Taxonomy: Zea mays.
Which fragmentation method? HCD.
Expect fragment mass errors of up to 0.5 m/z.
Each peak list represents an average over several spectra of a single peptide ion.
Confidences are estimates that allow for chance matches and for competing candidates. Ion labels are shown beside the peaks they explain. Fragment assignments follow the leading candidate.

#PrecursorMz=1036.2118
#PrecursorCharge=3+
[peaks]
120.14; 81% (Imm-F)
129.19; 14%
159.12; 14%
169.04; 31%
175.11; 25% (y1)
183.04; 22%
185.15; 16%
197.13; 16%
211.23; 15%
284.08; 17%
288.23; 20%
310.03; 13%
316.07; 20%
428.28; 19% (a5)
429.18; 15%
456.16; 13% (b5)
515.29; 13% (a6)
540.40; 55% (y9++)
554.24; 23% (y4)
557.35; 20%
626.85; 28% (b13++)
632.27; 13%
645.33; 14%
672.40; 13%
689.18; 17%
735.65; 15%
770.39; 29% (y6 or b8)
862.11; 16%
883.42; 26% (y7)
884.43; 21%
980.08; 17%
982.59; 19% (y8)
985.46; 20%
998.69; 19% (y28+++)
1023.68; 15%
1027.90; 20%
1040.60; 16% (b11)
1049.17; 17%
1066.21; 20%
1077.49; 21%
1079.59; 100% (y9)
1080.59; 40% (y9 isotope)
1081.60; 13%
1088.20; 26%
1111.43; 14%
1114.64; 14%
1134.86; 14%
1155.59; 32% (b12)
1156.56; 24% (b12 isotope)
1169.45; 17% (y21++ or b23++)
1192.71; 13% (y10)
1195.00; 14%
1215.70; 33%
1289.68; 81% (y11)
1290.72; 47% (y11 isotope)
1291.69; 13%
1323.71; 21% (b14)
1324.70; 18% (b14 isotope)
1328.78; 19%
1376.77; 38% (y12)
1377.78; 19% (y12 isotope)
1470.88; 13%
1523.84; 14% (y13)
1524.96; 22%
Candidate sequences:
1. LGN(+0.98)GISVQGNVDPAFLFSPLPVLTDEIHR (95%)
Theoretical neutral mass: 3105.6135 Da
Residues the ladder does not order: G2-I5, S6-V11, F15-L16, L23-D25, E26-H28